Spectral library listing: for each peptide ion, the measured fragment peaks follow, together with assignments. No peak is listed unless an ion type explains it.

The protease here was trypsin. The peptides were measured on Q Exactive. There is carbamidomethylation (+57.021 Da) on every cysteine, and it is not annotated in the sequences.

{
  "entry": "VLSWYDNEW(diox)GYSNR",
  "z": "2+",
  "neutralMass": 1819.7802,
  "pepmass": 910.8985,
  "mz": [159.091, 175.118, 185.164, 201.122, 213.158, 246.122, 274.116, 282.179, 300.190, 376.191, 596.275, 796.333, 814.344, 943.390, 1057.427, 1172.453, 1317.507, 1318.506, 1335.516, 1521.606, 1608.620, 1609.627],
  "I": [36, 19, 33, 3, 40, 21, 26, 4, 8, 52, 100, 8, 20, 3, 16, 48, 4, 4, 59, 3, 26, 30],
  "ann": ["W immonium", "y1", "a2", "int. LS", "b2", "int. SW-CO", "int. SW", "b3-H2O", "b3", "y3", "y5", "y6-H2O", "y6", "y7", "y8", "y9", "y10-H2O", "y10-H2O 13C", "y10", "y11", "y12", "y12 13C"]
}
ID confidence: 90%